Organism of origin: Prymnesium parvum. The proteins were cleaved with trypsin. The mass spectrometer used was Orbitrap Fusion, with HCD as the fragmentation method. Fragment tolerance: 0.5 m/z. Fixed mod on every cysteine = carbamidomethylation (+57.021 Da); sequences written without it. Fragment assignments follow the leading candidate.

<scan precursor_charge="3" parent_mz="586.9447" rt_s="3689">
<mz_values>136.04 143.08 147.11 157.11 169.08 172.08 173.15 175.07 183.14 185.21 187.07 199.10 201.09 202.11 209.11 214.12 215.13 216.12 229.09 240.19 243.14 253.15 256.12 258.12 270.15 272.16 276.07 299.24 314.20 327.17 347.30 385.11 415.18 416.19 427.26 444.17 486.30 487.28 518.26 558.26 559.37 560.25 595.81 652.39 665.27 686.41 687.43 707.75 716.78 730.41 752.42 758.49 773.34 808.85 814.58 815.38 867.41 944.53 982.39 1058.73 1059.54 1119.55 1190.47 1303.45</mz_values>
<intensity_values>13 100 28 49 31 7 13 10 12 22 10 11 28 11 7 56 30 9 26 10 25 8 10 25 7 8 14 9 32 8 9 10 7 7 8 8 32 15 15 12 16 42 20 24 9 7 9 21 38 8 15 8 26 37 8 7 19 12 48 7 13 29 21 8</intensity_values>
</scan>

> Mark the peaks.
143.08 [b_2]; 147.11 [y_1]; 214.12 [b_3]; 258.12 [y_2-H2O]; 276.07 [y_2]; 299.24 [a_4]; 327.17 [b_4]; 347.30 [y_3]; 444.17 [y_4-NH3]; 518.26 [y_5]; 560.25 [y_10²⁺]; 595.81 [y_11²⁺]; 652.39 [y_12²⁺]; 665.27 [y_6]; 716.78 [y_13²⁺]; 752.42 [y_7]; 773.34 [y_14²⁺]; 808.85 [y_15²⁺]; 867.41 [y_8]; 982.39 [y_9]; 1119.55 [y_10]; 1190.47 [y_11]; 1303.45 [y_12]

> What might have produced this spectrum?
AAAIELAHDDSFGNAEK
Confidence in the match: 0.99
Alternative assignments: none in contention

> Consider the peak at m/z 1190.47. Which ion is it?
The ion y_11 gives the peak at m/z 1190.47; it corresponds to the last 11 residues (AHDDSFGNAEK), charge 1+.

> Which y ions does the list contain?
y1, y2, y3, y5, y6, y7, y8, y9, y10, y11, y12, y13, y14 and y15.

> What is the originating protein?
U-box domain-containing protein (AB1Y20_000925, A0AB34K825), residues 72 to 88.